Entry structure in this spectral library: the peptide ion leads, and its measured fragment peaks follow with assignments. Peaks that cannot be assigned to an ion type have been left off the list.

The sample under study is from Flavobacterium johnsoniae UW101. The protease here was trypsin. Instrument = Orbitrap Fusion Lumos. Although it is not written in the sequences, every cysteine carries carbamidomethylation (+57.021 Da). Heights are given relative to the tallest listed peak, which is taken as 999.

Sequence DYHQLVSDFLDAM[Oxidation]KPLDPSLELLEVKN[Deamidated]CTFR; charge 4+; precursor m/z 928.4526
mz:175.117 | intensity:220 | annotation:y1
mz:243.133 | intensity:116 | annotation:internal LE
mz:266.124 | intensity:181 | annotation:internal HQ
mz:326.169 | intensity:311 | annotation:internal PLD
mz:398.144 | intensity:244 | annotation:b3-H2O
mz:416.156 | intensity:362 | annotation:b3
mz:427.216 | intensity:226 | annotation:internal PSLE
mz:544.213 | intensity:661 | annotation:b4
mz:583.263 | intensity:922 | annotation:y4
mz:657.295 | intensity:366 | annotation:b5
mz:698.288 | intensity:999 | annotation:y5
mz:756.362 | intensity:295 | annotation:b6
mz:826.385 | intensity:352 | annotation:y6
mz:853.937 | intensity:197 | annotation:y14++
mz:854.438 | intensity:270 | annotation:y14++ M+1
mz:925.451 | intensity:266 | annotation:y7
mz:958.423 | intensity:287 | annotation:b8
mz:1054.493 | intensity:512 | annotation:y8
mz:1105.491 | intensity:280 | annotation:b9
mz:1167.577 | intensity:401 | annotation:y9
mz:1280.656 | intensity:205 | annotation:y10
mz:1706.857 | intensity:194 | annotation:y14
Match confidence: 95%

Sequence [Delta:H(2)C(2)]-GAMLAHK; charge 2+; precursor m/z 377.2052
mz:84.044 | intensity:36 | annotation:b1
mz:84.080 | intensity:125 | annotation:imm(K-NH3)
mz:86.096 | intensity:34 | annotation:imm(L/I)
mz:104.052 | intensity:246 | annotation:imm(M)
mz:110.070 | intensity:572 | annotation:imm(H)
mz:127.086 | intensity:999 | annotation:a2
mz:129.101 | intensity:127 | annotation:y1-H2O
mz:130.085 | intensity:103 | annotation:y1-NH3
mz:147.112 | intensity:79 | annotation:y1
mz:155.081 | intensity:360 | annotation:b2
mz:175.089 | intensity:30 | annotation:internal AM-CO
mz:181.107 | intensity:100 | annotation:internal AH-CO
mz:203.083 | intensity:24 | annotation:internal AM
mz:209.102 | intensity:269 | annotation:internal AH
mz:217.136 | intensity:79 | annotation:internal ML-CO
mz:245.130 | intensity:54 | annotation:internal ML
mz:258.125 | intensity:23 | annotation:a3
mz:266.160 | intensity:231 | annotation:y2-H2O
mz:284.170 | intensity:360 | annotation:y2
mz:286.121 | intensity:127 | annotation:b3
mz:316.168 | intensity:30 | annotation:internal AML
mz:322.186 | intensity:161 | annotation:internal LAH
mz:337.197 | intensity:45 | annotation:y3-H2O
mz:355.207 | intensity:173 | annotation:y3
mz:399.204 | intensity:51 | annotation:b4
mz:450.279 | intensity:40 | annotation:y4-H2O
mz:453.226 | intensity:71 | annotation:internal MLAH
mz:468.290 | intensity:199 | annotation:y4
mz:599.330 | intensity:212 | annotation:y5
Match confidence: 90%